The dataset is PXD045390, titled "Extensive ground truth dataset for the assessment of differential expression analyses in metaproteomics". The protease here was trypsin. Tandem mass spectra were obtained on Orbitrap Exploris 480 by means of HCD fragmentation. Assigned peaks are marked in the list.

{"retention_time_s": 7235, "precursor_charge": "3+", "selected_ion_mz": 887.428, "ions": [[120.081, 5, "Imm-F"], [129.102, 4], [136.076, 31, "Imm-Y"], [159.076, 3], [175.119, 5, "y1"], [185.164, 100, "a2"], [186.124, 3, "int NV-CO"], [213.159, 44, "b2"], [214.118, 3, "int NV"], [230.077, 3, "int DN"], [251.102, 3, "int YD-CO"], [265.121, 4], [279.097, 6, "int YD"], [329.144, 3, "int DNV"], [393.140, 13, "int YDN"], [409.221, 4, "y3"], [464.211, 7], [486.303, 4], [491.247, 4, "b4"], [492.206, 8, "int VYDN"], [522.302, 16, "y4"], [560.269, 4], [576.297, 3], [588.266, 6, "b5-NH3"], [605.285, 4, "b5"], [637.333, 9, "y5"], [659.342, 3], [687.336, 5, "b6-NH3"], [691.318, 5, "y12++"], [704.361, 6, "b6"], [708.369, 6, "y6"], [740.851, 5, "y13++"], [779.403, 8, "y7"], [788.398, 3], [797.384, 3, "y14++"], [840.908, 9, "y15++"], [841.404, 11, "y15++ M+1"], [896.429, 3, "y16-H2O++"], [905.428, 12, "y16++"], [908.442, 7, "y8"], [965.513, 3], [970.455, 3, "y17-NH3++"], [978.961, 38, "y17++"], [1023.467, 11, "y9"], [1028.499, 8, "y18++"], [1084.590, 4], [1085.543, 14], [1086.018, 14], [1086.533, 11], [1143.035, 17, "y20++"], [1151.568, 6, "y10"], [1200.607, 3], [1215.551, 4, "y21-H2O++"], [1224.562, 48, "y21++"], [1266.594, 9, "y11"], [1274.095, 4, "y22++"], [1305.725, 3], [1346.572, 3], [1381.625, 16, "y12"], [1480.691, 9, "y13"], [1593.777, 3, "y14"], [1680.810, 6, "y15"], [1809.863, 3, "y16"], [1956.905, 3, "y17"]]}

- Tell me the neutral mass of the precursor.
  Neutral mass = 3 × (m/z − 1.00728) = 2659.262 Da.

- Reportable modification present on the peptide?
  No.

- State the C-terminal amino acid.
  Residue: arginine (R).

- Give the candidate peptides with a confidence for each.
  LVYDNVFESLVDDKDEAADLSFR
Reliability: 99%

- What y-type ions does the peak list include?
  y1, y3, y4, y5, y6, y7, y8, y9, y10, y11, y12, y13, y14, y15, y16, y17, y18, y20, y21 and y22.

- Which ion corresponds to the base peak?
  What appears at m/z 185.164 is a2, namely the first 2 residues (LV), charge 1+, minus CO.

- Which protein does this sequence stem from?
  HTH cro/C1-type domain-containing protein (pRL110465, Q1M5S1, Rhizobium johnstonii), residues 4 to 26.

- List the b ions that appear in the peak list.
  b2, b4, b5 and b6.